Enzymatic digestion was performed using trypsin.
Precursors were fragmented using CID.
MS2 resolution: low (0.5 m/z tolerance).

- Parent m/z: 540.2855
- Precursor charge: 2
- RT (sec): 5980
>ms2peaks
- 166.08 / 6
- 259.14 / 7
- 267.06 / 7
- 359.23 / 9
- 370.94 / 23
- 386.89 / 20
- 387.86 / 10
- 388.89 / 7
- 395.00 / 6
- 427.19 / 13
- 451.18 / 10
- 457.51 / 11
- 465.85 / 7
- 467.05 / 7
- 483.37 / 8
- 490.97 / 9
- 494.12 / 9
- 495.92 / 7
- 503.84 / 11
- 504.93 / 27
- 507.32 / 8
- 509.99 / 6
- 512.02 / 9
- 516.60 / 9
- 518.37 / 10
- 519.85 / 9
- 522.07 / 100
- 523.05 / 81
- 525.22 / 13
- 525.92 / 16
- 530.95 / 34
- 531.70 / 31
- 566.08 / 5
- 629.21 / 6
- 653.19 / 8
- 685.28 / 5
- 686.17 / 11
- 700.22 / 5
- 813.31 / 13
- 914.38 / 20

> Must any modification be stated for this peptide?
No, none.

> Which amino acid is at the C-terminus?
It is phenylalanine (F).

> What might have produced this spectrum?
DVVISDALTF (very strong, 99%)

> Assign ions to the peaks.
y1: 166.08
y2: 267.06
b4: 427.19
y4: 451.18
precursor-18(2+): 530.95
y5: 566.08
b6: 629.21
y6: 653.19
b7: 700.22
b8: 813.31
b9: 914.38

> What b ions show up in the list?
b4, b6, b7, b8 and b9.

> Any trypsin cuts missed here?
No missed cleavages.

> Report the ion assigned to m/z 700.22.
m/z 700.22, ion b7, the first 7 residues (DVVISDA), charge 1+.

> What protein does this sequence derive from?
Peptide chain release factor 3 (prfC, P0A7I6), residues 339 to 348.